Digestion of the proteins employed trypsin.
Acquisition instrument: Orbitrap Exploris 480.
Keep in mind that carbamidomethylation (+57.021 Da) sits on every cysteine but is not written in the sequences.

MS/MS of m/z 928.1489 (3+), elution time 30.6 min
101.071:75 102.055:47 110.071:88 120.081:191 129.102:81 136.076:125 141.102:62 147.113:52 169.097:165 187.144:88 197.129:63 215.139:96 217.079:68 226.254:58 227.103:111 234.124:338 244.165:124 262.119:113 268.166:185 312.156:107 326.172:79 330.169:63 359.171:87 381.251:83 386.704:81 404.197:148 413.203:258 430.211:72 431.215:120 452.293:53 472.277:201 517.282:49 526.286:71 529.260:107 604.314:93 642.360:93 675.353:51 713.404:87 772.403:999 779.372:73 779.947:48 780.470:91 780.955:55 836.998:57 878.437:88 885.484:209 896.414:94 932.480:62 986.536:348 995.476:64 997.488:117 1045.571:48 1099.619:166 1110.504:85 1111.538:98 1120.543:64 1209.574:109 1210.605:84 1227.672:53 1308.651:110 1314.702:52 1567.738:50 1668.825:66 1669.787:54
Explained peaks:
mz,ion
101.071,imm Q
120.081,imm F
129.102,y1-H2O
136.076,imm Y
141.102,PA-CO internal
147.113,y1
169.097,PA internal
187.144,LT-CO internal
197.129,LT-H2O internal
215.139,LT internal
234.124,a2
244.165,y2
262.119,b2
268.166,PAV internal
359.171,b3
381.251,PAVL internal
386.704,y7++
404.197,y3
430.211,b4
517.282,y4
604.314,y5
642.360,b6
675.353,y6
713.404,b7
772.403,y7
885.484,y8
986.536,y9
1099.619,y10
1227.672,y11
1314.702,y12
Leading candidate: NFPAVLAGSLYTM[+15.9949]SSQLTLPASLCPK
Certainty: highly likely, 90%
Other candidates: none in contention
Formula: C124H200N30O38S2; Mass error: +6.0 ppm; Bond coverage: 17 of 25; Order taken from the database: N1-F2, V5-L6, G8-S14
Looks chimeric with: DTLTISGTPEVTCVVVDVGHDDPEVK [z=3] - b3 330.169, b4 431.215, y4 472.277, y8 896.414, y9 995.476, y10 1110.504, y11 1209.574, y12 1308.651, y14 1567.738